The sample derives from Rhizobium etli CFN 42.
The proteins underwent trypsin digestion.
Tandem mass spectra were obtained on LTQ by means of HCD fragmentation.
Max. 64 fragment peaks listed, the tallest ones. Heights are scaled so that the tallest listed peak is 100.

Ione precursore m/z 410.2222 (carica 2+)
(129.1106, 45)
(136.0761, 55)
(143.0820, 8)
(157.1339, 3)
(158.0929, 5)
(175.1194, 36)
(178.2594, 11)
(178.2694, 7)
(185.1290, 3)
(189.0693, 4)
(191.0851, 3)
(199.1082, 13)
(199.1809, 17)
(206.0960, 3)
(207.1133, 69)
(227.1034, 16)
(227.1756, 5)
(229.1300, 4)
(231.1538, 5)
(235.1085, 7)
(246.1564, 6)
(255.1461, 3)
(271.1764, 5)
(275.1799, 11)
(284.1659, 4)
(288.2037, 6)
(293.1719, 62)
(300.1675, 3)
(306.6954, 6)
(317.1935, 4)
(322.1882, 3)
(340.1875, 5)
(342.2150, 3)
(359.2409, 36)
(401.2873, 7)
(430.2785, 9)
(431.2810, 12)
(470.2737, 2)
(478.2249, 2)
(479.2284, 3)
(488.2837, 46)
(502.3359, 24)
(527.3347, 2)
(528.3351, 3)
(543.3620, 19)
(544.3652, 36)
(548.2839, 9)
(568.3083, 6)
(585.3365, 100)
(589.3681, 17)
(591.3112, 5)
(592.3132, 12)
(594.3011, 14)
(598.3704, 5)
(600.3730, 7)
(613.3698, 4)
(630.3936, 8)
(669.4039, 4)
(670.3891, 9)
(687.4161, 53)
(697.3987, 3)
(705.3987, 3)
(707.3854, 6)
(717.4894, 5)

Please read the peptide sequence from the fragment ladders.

Precursor (2+) at m/z 410.2222: neutral mass 818.430 Da.

Starting from water plus a proton (19.018), the y series reads from the C-terminus:
y1 175.1194: +156.1016 = R
y2 246.1564: +71.0370 = A
y3 359.2409: +113.0845 = L/I
y4 488.2837: +129.0428 = E
y5 585.3365: +97.0528 = P
Gap between the last y ion and the whole peptide (MH+): 234.10 = a gap, perhaps A + Y, or F + S, or H + P

The steps fix [234.10]PELAR, where a mass stands for residues that they leave open. L = Leu or Ile.

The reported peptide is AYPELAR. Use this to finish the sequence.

Gap 234.10 -> AY (234.100)
Its calculated mass is 818.429 Da, and the precursor gives 818.430.

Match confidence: good, 95%
Explained peaks: 585.3365 y5 | 207.1133 a2 | 293.1719 y5++ | 136.0761 immonium Y | 488.2837 y4 | 359.2409 y3 | 175.1194 y1 | 227.1034 internal-PE | 199.1082 internal-PE-CO | 235.1085 b2 | 246.1564 y2 | 568.3083 y5-NH3 | 340.1875 internal-PEL | 158.0929 y1-NH3 | 284.1659 y5-H2O++ | 229.1300 y2-NH3 | 185.1290 internal-LA | 342.2150 y3-NH3 | 157.1339 internal-LA-CO | 470.2737 y4-H2O